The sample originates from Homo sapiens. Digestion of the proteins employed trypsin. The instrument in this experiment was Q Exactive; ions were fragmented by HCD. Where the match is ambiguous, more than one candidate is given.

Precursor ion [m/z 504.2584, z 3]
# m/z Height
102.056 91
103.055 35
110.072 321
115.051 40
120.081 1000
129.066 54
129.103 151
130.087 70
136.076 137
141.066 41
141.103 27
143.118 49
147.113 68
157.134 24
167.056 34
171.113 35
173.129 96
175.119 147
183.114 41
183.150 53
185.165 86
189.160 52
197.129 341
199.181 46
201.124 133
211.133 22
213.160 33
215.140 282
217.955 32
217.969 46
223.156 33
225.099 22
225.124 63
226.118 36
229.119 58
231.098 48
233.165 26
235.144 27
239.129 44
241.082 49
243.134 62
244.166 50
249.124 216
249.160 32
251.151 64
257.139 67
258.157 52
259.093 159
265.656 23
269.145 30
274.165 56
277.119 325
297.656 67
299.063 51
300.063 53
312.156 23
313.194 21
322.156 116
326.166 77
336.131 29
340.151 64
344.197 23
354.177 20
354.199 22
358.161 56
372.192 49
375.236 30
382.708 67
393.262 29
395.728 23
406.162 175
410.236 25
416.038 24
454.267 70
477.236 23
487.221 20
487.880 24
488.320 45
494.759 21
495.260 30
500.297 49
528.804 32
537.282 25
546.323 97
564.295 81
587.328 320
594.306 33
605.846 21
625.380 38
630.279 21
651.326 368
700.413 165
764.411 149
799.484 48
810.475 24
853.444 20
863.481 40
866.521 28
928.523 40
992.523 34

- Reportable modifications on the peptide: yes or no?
  Yes, it carries a diglycine remnant of ubiquitin on K9 and oxidation on M10.

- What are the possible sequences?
  ELFEEVISK(gg)M(ox)R
Confidence: 99%

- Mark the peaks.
  175.119 is y1+ | 322.156 is y2+ | 564.295 is y3+ | 651.326 is y4+ | 326.166 is y4++ | 764.411 is y5+ | 382.708 is y5++ | 863.481 is y6+ | 992.523 is y7+ | 243.134 is b2+ | 258.157 is y2-CH4SO+ | 500.297 is y3-CH4SO+ | 587.328 is y4-CH4SO+ | 700.413 is y5-CH4SO+ | 799.484 is y6-CH4SO+ | 928.523 is y7-CH4SO+ | 225.124 is b2-H2O+ | 372.192 is b3-H2O+ | 630.279 is b5-H2O+ | 102.056 is a1+ | 215.140 is a2+ | 340.151 is int(EEV-H2O) | 358.161 is int(EEV) | 406.162 is int(FEE) | 120.081 is imm F
Probable second peptide in the scan: GLLHPQQLHLLSR (3+, m/z 504.63): 171.113 is b2+ | 375.236 is y3+ | 488.320 is y4+ | 625.380 is y5+ | 866.521 is y7+